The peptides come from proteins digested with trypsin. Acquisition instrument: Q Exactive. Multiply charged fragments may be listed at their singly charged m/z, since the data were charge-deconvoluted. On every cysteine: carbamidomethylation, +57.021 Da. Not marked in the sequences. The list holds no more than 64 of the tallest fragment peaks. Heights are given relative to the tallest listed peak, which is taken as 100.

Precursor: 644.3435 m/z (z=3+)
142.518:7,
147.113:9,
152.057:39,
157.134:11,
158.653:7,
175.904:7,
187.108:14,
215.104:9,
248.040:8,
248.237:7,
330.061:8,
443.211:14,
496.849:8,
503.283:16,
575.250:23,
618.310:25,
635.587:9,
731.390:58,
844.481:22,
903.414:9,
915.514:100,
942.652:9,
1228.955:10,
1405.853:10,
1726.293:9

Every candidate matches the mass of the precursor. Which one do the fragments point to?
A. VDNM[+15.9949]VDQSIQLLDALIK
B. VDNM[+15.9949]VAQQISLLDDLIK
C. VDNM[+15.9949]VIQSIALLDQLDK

Answer: C (VDNM[+15.9949]VIQSIALLDQLDK). b and y ions that find a matching peak: 3 for A, 3 for B and 9 for C.

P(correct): 0.99
Assignments:
m/z 147.113: y1 +K
m/z 503.283: y4 +QLD
m/z 618.310: y5 +D
m/z 731.390: y6 +L
m/z 844.481: y7 +L
m/z 915.514: y8 +A
m/z 215.104: b2 +VD
m/z 575.250: b5 +NM[+15.9949]V
m/z 903.414: b8 +IQS
m/z 187.108: a2